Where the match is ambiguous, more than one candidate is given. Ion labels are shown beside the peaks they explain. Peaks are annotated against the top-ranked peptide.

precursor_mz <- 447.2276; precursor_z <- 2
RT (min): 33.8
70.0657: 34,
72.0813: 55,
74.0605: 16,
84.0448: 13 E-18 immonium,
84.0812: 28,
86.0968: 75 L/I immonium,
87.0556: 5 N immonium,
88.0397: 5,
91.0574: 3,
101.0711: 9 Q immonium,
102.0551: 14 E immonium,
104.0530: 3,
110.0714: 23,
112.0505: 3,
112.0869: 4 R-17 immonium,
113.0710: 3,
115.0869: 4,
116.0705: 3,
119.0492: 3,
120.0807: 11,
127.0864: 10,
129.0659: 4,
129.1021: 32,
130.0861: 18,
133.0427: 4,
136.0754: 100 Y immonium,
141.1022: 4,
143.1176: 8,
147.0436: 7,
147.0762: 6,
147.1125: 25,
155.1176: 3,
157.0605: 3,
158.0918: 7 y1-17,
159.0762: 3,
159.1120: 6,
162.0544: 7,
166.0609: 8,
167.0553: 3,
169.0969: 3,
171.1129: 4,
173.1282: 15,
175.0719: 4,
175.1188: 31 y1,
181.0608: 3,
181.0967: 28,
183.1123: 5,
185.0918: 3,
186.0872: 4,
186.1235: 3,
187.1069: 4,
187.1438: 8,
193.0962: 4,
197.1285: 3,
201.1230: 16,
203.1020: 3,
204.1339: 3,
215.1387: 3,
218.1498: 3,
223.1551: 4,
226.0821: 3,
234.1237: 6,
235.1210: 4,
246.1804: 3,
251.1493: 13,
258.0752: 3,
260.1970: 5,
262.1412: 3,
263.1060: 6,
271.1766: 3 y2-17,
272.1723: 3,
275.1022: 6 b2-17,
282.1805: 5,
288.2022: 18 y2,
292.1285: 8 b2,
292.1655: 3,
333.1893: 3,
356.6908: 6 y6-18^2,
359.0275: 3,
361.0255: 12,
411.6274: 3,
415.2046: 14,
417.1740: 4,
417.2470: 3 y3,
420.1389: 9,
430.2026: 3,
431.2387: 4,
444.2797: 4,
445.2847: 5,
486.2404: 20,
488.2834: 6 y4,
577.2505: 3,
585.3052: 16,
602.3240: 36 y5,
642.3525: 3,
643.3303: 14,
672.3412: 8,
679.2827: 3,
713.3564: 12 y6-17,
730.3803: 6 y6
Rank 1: YQNAELR (prob. 0.99)
Modified residues: none
Formula: C38H60N12O13
Theoretical neutral mass: 892.4403 Da
Mass error: +0.4 ppm
Intensity explained: 36%
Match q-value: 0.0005
Species: Mus musculus
Order not shown by the fragments: none

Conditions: Sample species: Mus musculus. Sample conditions: genotype: wild type. The protease here was trypsin. Run on Q Exactive Plus, fragmented with HCD.